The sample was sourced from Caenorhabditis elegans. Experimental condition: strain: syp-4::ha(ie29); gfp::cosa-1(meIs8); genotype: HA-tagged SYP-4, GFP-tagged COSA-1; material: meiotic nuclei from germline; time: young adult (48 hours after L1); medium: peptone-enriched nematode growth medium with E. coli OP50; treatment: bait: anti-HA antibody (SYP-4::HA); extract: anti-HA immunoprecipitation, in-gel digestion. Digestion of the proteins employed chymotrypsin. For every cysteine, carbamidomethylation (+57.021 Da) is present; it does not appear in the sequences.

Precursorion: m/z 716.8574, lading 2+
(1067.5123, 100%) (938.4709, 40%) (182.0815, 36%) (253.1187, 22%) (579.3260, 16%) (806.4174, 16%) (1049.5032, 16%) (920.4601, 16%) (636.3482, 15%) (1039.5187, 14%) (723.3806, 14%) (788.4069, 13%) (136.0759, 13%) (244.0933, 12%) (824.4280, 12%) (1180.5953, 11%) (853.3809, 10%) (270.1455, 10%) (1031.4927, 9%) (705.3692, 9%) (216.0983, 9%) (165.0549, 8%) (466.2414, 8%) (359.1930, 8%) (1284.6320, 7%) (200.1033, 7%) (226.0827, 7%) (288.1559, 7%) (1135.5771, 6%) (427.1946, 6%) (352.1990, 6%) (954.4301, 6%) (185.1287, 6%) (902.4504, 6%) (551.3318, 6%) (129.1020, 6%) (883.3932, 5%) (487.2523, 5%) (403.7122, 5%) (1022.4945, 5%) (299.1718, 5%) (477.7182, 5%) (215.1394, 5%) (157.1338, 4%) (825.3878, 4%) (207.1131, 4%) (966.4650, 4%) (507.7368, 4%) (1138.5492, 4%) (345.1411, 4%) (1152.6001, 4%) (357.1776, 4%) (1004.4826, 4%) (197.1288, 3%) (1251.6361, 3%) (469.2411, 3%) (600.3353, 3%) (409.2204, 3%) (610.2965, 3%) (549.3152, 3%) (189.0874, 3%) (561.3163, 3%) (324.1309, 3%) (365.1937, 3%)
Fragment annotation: y1 (182.0815); y2 (253.1187); b2 (215.1394); b3 (352.1990); b4 (409.2204); b5 (466.2414); b6 (579.3260); b7 (636.3482); b8 (723.3806); b9 (824.4280); b10 (938.4709); b11 (1067.5123); b12 (1180.5953); b13 (1251.6361); b2-H2O (197.1288); b6-H2O (561.3163); b8-H2O (705.3692); b9-H2O (806.4174); b9-H2O^2 (403.7122); b10-H2O (920.4601); b11-H2O (1049.5032); a6 (551.3318); a11 (1039.5187); a12 (1152.6001); int LA-CO (157.1338); int LA (185.1287); int ST (189.0874); int TN (216.0983); int NE-H2O (226.0827); int NE (244.0933); int TNE (345.1411); int NEL (357.1776); int LGST (359.1930); int HGGL (365.1937); Imm-Y (136.0759)
What it could be:
#1 LTHGGLGSTNELAY [99%]
Modifications: none
Bonds covered: 12 of 13
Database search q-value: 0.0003
Species: Caenorhabditis elegans
Stretches of unproven order: L1-T2